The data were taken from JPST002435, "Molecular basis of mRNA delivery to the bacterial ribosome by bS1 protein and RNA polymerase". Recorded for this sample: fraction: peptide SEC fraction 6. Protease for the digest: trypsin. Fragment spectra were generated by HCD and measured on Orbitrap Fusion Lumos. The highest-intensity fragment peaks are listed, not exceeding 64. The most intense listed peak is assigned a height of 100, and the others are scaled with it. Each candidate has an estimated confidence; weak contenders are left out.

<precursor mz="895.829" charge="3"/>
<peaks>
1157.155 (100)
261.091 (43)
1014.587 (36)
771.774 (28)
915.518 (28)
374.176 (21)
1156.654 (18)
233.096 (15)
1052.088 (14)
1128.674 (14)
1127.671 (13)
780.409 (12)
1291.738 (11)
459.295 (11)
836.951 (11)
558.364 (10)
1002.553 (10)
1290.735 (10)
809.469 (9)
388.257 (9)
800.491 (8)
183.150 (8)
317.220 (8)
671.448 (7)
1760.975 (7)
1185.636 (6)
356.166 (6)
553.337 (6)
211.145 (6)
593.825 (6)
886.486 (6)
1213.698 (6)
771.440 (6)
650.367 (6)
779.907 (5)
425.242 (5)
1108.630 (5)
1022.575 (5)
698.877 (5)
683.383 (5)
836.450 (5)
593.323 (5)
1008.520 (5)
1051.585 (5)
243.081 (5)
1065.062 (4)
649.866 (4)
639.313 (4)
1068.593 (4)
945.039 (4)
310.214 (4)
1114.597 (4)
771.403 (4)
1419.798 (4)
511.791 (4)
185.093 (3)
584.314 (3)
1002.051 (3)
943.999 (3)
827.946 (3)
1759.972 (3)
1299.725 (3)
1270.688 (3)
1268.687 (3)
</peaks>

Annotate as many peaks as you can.
y(3) 317.220; y(4) 388.257; y(5) 459.295; y(6) 558.364; y(7) 671.448; y(8) 800.491; y(9) 915.518; y(10) 1014.587; y(11) 1127.671; y(12) 1290.735; y(16) 1759.972; y(18)^2 1002.051; y(19)^2 1051.585; y(21)^2 1156.654; y(21)^3 771.440; b(2) 261.091; b(3) 374.176; b(5) 584.314; b(6) 683.383; b(13)^2 779.907; b(14)^2 836.450; b(2)-H2O 243.081; b(3)-H2O 356.166; a(2) 233.096; internal-LP-CO 183.150; internal-LP 211.145; internal-PIV 310.214; internal-PIVD 425.242; internal-PIVDK 553.337; y(11) 13C 1128.674; y(12) 13C 1291.738; y(16) 13C 1760.975

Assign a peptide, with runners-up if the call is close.
- EMLPIVDKPMIQYIVDEIVAAGIK	0.99